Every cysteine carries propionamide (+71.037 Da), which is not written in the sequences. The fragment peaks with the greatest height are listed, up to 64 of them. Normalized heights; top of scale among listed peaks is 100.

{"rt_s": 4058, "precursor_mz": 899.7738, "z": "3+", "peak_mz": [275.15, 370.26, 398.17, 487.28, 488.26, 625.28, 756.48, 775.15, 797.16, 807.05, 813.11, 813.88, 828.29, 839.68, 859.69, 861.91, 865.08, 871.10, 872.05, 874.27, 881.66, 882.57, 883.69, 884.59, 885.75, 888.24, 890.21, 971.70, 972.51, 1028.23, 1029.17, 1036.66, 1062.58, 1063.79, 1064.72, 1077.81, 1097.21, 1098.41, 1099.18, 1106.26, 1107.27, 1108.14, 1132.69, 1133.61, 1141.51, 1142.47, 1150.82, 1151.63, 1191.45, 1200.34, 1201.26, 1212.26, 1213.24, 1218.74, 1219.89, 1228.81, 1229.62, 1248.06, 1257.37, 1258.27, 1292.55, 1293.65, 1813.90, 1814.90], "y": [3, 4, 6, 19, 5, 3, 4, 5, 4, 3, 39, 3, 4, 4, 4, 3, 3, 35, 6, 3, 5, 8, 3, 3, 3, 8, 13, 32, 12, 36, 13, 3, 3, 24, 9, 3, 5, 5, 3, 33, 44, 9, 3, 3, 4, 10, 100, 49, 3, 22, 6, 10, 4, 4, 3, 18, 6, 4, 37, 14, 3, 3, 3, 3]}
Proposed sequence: SPGGVSSALYTESINEFLSRDPDAGK - confident
Modified residues: none
Theoretical neutral mass: 2696.2930 Da
Intensity explained: 59%
Bonds covered: 14 of 25
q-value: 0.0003
Precursor neutral mass: 2696.300 Da
Assignments: 1150.82 = y21^2+, 1107.27 = y20^2+, 1257.37 = y24^2+, 1028.23 = y18^2+, 1106.26 = b21^2+, 971.70 = y17^2+, 1063.79 = y19^2+, 1200.34 = y22^2+, 487.28 = y5, 1228.81 = y23^2+, 890.21 = y16^2+, 1212.26 = b23^2+, 398.17 = b5, 1097.21 = b21-H2O^2+, 775.15 = y14^2+, 488.26 = y5 M+1, 828.29 = y8-NH3, 839.68 = y15^2+, 756.48 = b9, 370.26 = a5, 1141.51 = y21-H2O^2+, 797.16 = b16^2+, 625.28 = b8-H2O, 275.15 = y3

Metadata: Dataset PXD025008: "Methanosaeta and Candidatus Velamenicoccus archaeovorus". Differential ultracentrifugation (10 000 S and 100 S), protein extraction, SDS-PAGE with 10 slices per lane, in-gel trypsin digestion, C18 ZipTip cleanup, Easy-nLC II nano-HPLC with LTQ Orbitrap Velos MS/MS. Sample details: run type: fraction series; organism: Methanosaeta and Candidatus Velamenicoccus archaeovorus (enrichment culture); material: cells; medium: methanogenic medium with limonene as carbon source; fraction: gel slice 10. For digestion, trypsin was used. Recorded with CID fragmentation (instrument: LTQ Orbitrap Velos). MS2 resolution: low (0.5 m/z tolerance).